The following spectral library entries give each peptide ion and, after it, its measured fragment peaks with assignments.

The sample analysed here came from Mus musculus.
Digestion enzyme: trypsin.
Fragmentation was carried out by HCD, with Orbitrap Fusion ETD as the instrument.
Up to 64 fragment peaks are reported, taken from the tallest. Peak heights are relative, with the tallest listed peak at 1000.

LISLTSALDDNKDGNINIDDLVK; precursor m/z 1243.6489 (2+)
[816.446, 1000] <y7>
[1100.591, 941] <y10>
[589.319, 904] <y5>
[1226.621, 886]
[1131.076, 871] <y21^2+ iso1>
[173.586, 866]
[296.197, 837] <b3-H2O>
[474.293, 826] <y4>
[1235.134, 814] <precursor-NH3^2+>
[1215.628, 804] <y11>
[199.180, 785] <a2>
[314.208, 742] <b3>
[1185.578, 732]
[939.499, 646]
[1458.768, 579] <y13 iso1>
[1687.826, 555] <y15>
[555.312, 545]
[1130.568, 525] <y21^2+>
[227.175, 501] <b2>
[1457.761, 490] <y13>
[175.118, 480]
[173.567, 472]
[1234.631, 461] <precursor-H2O^2+>
[147.113, 445] <y1>
[1801.902, 430] <y16 iso1>
[246.182, 421] <y2>
[1048.518, 419]
[1573.790, 415] <y14 iso1>
[1030.521, 414] <y19^2+>
[129.102, 406] <y1-H2O>
[668.397, 405] <b7-H2O>
[1225.620, 398]
[686.397, 390] <b7>
[1227.599, 384]
[359.265, 374] <y3>
[442.229, 365]
[1386.700, 362] <b13>
[201.123, 361] <int. IS>
[1572.781, 359] <y14>
[1800.910, 358] <y16>
[1087.548, 354]
[979.977, 344] <y18^2+>
[954.472, 338]
[409.281, 334] <b4-H2O>
[573.324, 329]
[344.145, 326] <int. LDD>
[302.172, 320] <int. SLT>
[920.484, 311]
[1671.858, 308] <b16 iso1>
[953.472, 306]
[1958.974, 301] <y18>
[1526.734, 298]
[1387.720, 279]
[1784.877, 278] <b17>
[229.118, 274] <int. LD>
[120.081, 273]
[397.245, 272]
[1670.847, 267] <b16>
[1370.669, 256]
[1122.077, 255] <y21-NH3^2+>
[650.388, 255]
[1122.565, 250]
[284.162, 244] <int. SLT-H2O>
[1444.696, 243]
Posterior probability: 99%

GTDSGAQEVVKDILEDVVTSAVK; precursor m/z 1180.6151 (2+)
[173.584, 1000]
[245.112, 644]
[1416.791, 583] <y13>
[1515.857, 541] <y14>
[1171.593, 540] <precursor-H2O^2+>
[120.080, 523]
[342.201, 520] <int. DIL>
[505.295, 469] <y5>
[1288.694, 463] <y12>
[829.392, 450] <b16^2+>
[1044.061, 434] <y20^2+>
[229.117, 430] <int. EV>
[845.367, 410] <b9>
[1187.548, 380] <b12>
[1060.584, 357] <y10>
[746.291, 346] <b8>
[703.433, 316] <y7>
[1173.659, 315] <y11>
[201.123, 313] <int. VT>
[604.364, 305] <y6>
[129.101, 299] <y1-H2O>
[147.112, 297] <y1>
[404.249, 286] <y4>
[827.366, 281]
[947.491, 270]
[545.328, 268]
[728.279, 263] <b8-H2O>
[430.301, 257]
[1300.628, 251] <b13>
[1162.576, 248]
[138.054, 245]
[1116.549, 230]
[1615.926, 227]
[1657.775, 226] <b16>
[879.437, 226]
[136.075, 219]
[945.439, 215] <b10 iso1>
[944.432, 214] <b10>
[317.217, 213] <y3>
[173.565, 212]
[834.401, 198]
[246.181, 188] <y2>
[1000.545, 187] <y19^2+>
[1855.924, 187] <b18>
[1163.611, 187]
[204.086, 185]
[676.367, 181]
[1301.647, 181]
[1744.978, 181]
[1614.940, 174]
[320.123, 173]
[818.467, 172] <y8>
[1229.612, 172]
[131.241, 170]
[471.183, 168] <b6-H2O>
[175.118, 166]
[324.192, 164]
[912.502, 164]
[1042.564, 163] <y10-H2O>
[1111.586, 157]
[215.139, 154]
[928.005, 153] <y17-NH3^2+>
[617.246, 149] <b7>
[199.179, 148]
Posterior probability: 99%